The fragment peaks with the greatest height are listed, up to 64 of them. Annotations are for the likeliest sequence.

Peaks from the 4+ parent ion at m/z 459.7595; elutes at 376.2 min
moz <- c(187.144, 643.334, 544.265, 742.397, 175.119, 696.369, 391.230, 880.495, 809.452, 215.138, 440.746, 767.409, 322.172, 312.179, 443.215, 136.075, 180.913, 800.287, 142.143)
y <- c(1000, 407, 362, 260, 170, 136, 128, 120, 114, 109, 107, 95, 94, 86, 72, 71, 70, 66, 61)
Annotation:
175.119	y1
187.144	a2
215.138	b2
312.179	y2
322.172	y5 2+
443.215	y3
544.265	y4
643.334	y5
742.397	y6
Match: TLLDRVPDLAVVTMHR [0.90]
Mods: none; Monoisotopic mass: 1835.0087 Da; Precursor error: +0.1 ppm; Bond coverage: 7 of 15; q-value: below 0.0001; Residues whose order the peaks leave open: T1-L2, L3-A10

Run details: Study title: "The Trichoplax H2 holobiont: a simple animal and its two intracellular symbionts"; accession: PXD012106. Sample source (organism): Trichoplax sp. H2. Protease for the digest: trypsin. The measurements used Q Exactive as the mass spectrometer and HCD for fragmentation.